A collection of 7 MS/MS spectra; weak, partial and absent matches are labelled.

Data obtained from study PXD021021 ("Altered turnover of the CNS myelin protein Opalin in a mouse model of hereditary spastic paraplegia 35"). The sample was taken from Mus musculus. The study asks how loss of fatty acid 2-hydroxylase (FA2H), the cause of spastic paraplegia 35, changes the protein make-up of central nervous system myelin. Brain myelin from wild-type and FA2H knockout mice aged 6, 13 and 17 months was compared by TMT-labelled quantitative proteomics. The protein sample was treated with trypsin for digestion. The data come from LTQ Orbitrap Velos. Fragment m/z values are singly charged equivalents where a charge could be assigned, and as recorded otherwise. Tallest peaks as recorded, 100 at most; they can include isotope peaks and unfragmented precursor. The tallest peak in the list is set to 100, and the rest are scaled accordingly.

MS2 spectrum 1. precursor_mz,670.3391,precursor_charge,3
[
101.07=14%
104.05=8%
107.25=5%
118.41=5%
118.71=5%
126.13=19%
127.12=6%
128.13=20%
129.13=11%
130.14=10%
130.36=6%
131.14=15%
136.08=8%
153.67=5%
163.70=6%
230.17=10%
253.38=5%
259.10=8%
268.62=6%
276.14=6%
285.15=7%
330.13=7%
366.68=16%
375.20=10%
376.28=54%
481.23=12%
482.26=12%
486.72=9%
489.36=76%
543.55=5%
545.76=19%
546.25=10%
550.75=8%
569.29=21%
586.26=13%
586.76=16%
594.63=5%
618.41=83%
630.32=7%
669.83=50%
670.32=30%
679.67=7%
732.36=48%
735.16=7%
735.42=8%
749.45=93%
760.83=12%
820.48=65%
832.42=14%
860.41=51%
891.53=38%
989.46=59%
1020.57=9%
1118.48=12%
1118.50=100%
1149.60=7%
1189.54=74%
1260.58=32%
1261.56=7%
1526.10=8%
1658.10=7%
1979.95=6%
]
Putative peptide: (tmt)-DHSYQEEAAMELK(tmt) - 99%
Elemental formula: C81[13C]8H139N19[15N]2O29S
Error: -1.1 ppm
Labelled peaks:
101.07  imm. Q
104.05  imm. M
126.13  reporter ion
127.12  reporter ion
128.13  reporter ion
129.13  reporter ion
130.14  reporter ion
131.14  reporter ion
136.08  imm. Y
230.17  intact tag
259.10  EE internal
285.15  b(3)++
330.13  EEA internal
366.68  b(4)++
376.28  y(1)
482.26  b(2)
486.72  b(6)-NH3++
489.36  y(2)
550.75  b(7)-H2O++
569.29  b(3)
586.26  b(8)-H2O++
586.76  b(8)-NH3++
618.41  y(3)
732.36  b(4)
749.45  y(4)
760.83  b(11)++
820.48  y(5)
832.42  a(5)
860.41  b(5)
891.53  y(6)
989.46  b(6)
1020.57  y(7)
1118.50  b(7)
1189.54  b(8)
1260.58  b(9)

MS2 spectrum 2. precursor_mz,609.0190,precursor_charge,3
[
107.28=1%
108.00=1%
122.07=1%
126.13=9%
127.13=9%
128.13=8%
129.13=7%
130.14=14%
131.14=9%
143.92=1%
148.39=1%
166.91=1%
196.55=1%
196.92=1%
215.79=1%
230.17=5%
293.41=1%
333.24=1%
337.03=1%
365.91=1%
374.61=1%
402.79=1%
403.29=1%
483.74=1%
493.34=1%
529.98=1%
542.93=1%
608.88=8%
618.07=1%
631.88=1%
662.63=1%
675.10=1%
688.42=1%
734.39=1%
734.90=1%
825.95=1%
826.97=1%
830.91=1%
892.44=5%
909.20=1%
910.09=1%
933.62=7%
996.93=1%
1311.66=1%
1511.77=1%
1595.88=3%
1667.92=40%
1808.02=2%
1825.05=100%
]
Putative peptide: (tmt)-GYNVNDEK(tmt)AK(tmt) - 60%
Labelled peaks:
126.13  reporter ion
127.13  reporter ion
128.13  reporter ion
129.13  reporter ion
130.14  reporter ion
131.14  reporter ion
230.17  intact tag
402.79  y(3)++
892.44  b(6)
933.62  y(4)
1825.05  parent

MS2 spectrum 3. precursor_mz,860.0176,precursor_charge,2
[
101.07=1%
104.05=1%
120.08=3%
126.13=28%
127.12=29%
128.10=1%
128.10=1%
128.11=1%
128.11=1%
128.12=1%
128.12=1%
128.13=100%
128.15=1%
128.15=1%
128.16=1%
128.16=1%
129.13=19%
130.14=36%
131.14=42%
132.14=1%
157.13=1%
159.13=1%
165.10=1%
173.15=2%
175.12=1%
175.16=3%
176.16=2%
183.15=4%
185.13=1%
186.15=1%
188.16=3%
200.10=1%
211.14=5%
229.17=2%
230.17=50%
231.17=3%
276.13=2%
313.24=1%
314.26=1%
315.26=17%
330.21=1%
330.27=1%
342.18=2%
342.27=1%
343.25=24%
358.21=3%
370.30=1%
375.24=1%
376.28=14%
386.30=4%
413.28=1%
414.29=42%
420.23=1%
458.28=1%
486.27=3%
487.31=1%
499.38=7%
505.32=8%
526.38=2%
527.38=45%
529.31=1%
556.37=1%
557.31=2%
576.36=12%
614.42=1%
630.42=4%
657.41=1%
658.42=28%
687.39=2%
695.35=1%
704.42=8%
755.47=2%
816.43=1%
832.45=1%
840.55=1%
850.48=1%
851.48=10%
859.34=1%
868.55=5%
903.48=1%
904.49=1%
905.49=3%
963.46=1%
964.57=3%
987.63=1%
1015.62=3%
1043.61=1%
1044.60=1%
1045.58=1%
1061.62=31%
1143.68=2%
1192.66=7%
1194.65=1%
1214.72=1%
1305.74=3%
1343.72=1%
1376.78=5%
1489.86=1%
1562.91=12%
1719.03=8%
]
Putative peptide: (tmt)-IALMPLFQAEK(tmt) - 99%
Elemental formula: C75[13C]8H137N15[15N]2O19S
Error: +0.0 ppm
Labelled peaks:
101.07  imm. Q
104.05  imm. M
120.08  imm. F
126.13  reporter ion
127.12  reporter ion
128.13  reporter ion
129.13  reporter ion
130.14  reporter ion
131.14  reporter ion
132.14  reporter ion isotope
157.13  AL-CO internal
183.15  PL-CO internal
185.13  AL internal
200.10  QA internal
211.14  PL internal
230.17  intact tag
231.17  intact tag isotope
276.13  FQ internal
315.26  a(1)
342.18  LMP internal
343.25  b(1)
358.21  PLF internal
376.28  y(1)
386.30  a(2)
414.29  b(2)
486.27  PLFQ internal
487.31  y(2)-H2O
499.38  a(3)
505.32  y(2)
527.38  b(3)
557.31  PLFQA internal
576.36  y(3)
630.42  a(4)
658.42  b(4)
687.39  y(4)-NH3
704.42  y(4)
755.47  b(5)
840.55  a(6)
851.48  y(5)
868.55  b(6)
964.57  y(6)
987.63  a(7)
1015.62  b(7)
1043.61  y(7)-H2O
1044.60  y(7)-NH3
1061.62  y(7)
1143.68  b(8)
1192.66  y(8)
1214.72  b(9)
1305.74  y(9)
1376.78  y(10)
1719.03  parent

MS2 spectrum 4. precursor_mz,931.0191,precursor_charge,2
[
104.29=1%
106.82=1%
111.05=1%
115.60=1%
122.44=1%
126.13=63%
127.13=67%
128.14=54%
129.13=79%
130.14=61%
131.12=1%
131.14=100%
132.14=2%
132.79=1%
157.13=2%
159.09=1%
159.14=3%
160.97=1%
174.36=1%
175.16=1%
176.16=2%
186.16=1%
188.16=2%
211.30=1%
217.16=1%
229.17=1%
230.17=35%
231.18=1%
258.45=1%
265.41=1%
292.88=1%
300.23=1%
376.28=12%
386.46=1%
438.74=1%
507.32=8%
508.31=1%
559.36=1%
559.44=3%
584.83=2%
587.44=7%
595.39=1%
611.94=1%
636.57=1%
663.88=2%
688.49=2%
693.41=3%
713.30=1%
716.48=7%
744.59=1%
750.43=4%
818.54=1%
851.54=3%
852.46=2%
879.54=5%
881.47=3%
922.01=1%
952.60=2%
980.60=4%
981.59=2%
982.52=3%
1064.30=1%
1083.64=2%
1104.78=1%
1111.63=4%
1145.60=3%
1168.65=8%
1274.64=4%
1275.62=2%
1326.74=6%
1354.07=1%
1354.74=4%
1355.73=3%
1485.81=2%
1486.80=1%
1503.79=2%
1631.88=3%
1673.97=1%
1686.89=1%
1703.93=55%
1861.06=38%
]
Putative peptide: (tmt)-K(tmt)EYTMGWMK(tmt) - 99%
Elemental formula: C77[13C]12H140N15[15N]3O20S2
Error: -0.5 ppm
Labelled peaks:
126.13  reporter ion
127.13  reporter ion
128.14  reporter ion
129.13  reporter ion
130.14  reporter ion
131.14  reporter ion
132.14  reporter ion isotope
159.09  imm. W
230.17  intact tag
231.18  intact tag isotope
376.28  y(1)
507.32  y(2)
559.44  a(1)
584.83  b(6)++
587.44  b(1)
688.49  a(2)
693.41  y(3)
716.48  b(2)
750.43  y(4)
851.54  a(3)
879.54  b(3)
881.47  y(5)
922.01  parent-H2O++
952.60  a(4)
980.60  b(4)
982.52  y(6)
1083.64  a(5)
1111.63  b(5)
1145.60  y(7)
1168.65  b(6)
1274.64  y(8)
1326.74  a(7)
1354.74  b(7)
1861.06  parent

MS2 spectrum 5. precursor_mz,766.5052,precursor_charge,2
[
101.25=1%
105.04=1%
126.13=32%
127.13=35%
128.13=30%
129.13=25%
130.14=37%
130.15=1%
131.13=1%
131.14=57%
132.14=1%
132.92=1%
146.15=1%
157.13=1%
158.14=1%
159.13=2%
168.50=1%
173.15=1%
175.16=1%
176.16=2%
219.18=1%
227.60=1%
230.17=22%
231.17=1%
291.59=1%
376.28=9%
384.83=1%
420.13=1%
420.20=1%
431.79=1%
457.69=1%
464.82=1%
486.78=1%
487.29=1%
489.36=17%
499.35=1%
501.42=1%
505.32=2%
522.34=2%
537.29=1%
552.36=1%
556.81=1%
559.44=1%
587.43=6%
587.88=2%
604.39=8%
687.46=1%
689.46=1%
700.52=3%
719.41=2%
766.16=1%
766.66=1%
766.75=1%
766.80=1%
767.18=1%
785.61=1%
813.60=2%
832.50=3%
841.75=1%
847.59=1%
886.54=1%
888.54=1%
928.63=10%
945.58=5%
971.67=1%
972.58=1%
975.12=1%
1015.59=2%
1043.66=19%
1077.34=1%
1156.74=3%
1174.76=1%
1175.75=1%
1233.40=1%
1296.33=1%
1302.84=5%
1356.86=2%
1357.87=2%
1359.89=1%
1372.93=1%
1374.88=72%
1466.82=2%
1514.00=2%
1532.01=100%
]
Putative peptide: (tmt)-K(tmt)LLDDIK(tmt) - 99%
Elemental formula: C62[13C]12H129N12[15N]3O18
Error: +0.3 ppm
Labelled peaks:
126.13  reporter ion
127.13  reporter ion
128.13  reporter ion
129.13  reporter ion
130.14  reporter ion
131.14  reporter ion
132.14  reporter ion isotope
230.17  intact tag
376.28  y(1)
464.82  b(4)++
489.36  y(2)
522.34  b(5)++
559.44  a(1)
587.43  b(1)
604.39  y(3)
700.52  b(2)
719.41  y(4)
785.61  a(3)
813.60  b(3)
832.50  y(5)
928.63  b(4)
945.58  y(6)
1043.66  b(5)
1156.74  b(6)
1532.01  parent

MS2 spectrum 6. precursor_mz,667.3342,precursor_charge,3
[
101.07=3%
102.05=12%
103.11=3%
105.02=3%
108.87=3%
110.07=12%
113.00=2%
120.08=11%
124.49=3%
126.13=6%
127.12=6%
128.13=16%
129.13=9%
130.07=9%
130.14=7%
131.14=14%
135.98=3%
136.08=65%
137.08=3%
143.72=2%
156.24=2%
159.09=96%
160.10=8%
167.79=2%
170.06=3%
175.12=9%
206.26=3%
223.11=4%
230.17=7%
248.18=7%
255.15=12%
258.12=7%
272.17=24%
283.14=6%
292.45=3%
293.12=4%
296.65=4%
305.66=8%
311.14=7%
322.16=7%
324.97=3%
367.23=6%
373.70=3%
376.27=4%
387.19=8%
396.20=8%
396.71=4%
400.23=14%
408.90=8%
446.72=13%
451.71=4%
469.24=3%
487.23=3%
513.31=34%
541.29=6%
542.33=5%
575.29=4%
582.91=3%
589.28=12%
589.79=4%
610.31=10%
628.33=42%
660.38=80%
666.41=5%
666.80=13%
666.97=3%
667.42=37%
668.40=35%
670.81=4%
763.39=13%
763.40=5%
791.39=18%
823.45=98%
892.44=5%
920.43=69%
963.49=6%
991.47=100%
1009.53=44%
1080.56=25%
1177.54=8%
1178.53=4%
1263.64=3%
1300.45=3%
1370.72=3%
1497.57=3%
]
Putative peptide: (tmt)-HSSSYEAWYFLQPR - 99%
Elemental formula: C91[13C]4H131N22[15N]O25
Error: +0.8 ppm
Labelled peaks:
101.07  imm. Q
102.05  imm. E
110.07  imm. H
120.08  imm. F
126.13  reporter ion
127.12  reporter ion
128.13  reporter ion
129.13  reporter ion
130.14  reporter ion
131.14  reporter ion
136.08  imm. Y
137.08  imm. Y isotope
159.09  imm. W
160.10  imm. W isotope
175.12  y(1)
230.17  intact tag
255.15  y(2)-NH3
258.12  AW internal
272.17  y(2)
283.14  YF-CO internal
293.12  YE internal
305.66  b(4)-H2O++
311.14  YF internal
367.23  b(1)
387.19  b(5)-H2O++
396.20  b(5)++
400.23  y(3)
487.23  b(7)-H2O++
513.31  y(4)
541.29  b(3)
589.28  b(8)++
610.31  b(4)-H2O
628.33  b(4)
660.38  y(5)
670.81  b(9)++
763.39  a(5)
791.39  b(5)
823.45  y(6)
920.43  b(6)
991.47  b(7)
1009.53  y(7)
1080.56  y(8)
1177.54  b(8)

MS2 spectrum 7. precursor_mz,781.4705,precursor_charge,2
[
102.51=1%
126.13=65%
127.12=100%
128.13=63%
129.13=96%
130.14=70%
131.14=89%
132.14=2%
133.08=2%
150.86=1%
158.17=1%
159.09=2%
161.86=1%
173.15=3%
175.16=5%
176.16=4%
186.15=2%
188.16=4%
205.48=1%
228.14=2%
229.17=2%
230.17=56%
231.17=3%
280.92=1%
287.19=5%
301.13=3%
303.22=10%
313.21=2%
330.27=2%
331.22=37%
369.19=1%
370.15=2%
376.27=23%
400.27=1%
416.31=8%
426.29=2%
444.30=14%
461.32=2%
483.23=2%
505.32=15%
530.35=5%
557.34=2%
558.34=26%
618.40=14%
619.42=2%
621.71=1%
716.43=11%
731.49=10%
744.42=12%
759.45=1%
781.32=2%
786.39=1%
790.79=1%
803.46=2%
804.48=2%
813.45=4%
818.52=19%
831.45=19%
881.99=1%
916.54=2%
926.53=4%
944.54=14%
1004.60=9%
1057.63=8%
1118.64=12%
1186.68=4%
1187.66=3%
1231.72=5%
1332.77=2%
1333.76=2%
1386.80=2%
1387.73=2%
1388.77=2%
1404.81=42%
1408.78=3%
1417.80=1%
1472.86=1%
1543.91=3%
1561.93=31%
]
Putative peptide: (tmt)-TINWSLLEK(tmt) - 99%
Elemental formula: C67[13C]8H122N14[15N]2O19
Error: -1.1 ppm
Labelled peaks:
126.13  reporter ion
127.12  reporter ion
128.13  reporter ion
129.13  reporter ion
130.14  reporter ion
131.14  reporter ion
132.14  reporter ion isotope
159.09  imm. W
228.14  IN internal
230.17  intact tag
231.17  intact tag isotope
301.13  NW internal
303.22  a(1)
331.22  b(1)
376.27  y(1)
416.31  a(2)
426.29  b(2)-H2O
444.30  b(2)
505.32  y(2)
530.35  a(3)
558.34  b(3)
618.40  y(3)
716.43  a(4)
731.49  y(4)
744.42  b(4)
803.46  a(5)
813.45  b(5)-H2O
818.52  y(5)
831.45  b(5)
926.53  b(6)-H2O
944.54  b(6)
1004.60  y(6)
1057.63  b(7)
1118.64  y(7)
1186.68  b(8)
1231.72  y(8)
1561.93  parent